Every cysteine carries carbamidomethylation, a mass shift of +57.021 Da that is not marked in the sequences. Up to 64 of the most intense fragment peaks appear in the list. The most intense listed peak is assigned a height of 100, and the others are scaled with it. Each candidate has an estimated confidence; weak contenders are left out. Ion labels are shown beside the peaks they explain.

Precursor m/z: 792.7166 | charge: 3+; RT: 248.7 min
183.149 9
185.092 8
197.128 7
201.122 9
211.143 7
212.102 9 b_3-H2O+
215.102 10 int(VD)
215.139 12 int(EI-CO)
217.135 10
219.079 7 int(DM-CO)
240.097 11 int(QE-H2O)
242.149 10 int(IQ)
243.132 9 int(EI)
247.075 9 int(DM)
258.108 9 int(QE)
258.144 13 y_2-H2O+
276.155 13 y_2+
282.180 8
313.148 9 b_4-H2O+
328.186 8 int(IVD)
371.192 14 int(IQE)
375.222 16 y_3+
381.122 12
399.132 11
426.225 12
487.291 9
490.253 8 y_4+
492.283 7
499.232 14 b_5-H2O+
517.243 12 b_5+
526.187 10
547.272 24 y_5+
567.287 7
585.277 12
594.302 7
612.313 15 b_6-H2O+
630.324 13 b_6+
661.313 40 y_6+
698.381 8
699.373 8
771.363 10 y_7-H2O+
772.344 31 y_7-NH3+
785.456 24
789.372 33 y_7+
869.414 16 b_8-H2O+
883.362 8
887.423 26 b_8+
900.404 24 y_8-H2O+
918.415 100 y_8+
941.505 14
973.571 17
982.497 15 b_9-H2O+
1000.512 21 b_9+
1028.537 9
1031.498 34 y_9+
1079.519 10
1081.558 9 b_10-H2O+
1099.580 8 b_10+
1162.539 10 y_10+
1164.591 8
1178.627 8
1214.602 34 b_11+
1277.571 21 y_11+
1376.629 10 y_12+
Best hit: AGTTWIQEIVDMIEQNGDVEK
Probability: 0.99
Close rivals: nothing close
Modified residues: none
Molecular formula: C102H162N26O37S
Calculated monoisotopic mass: 2375.1315 Da
Matched intensity: 73%
Bonds covered: 14 of 20
Organism: Homo sapiens
Residues whose order the peaks leave open: A1-W5, Q7-E8, E20-K21

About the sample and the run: The specimen is from Homo sapiens. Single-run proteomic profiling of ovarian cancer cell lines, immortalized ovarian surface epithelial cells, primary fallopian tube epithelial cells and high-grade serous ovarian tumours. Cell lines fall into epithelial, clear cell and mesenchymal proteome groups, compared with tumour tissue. Conditions of this sample: material: high-grade serous ovarian tumour tissue; clinical group: high-grade serous ovarian cancer. The proteins had been digested by trypsin. MS/MS fragmentation: HCD.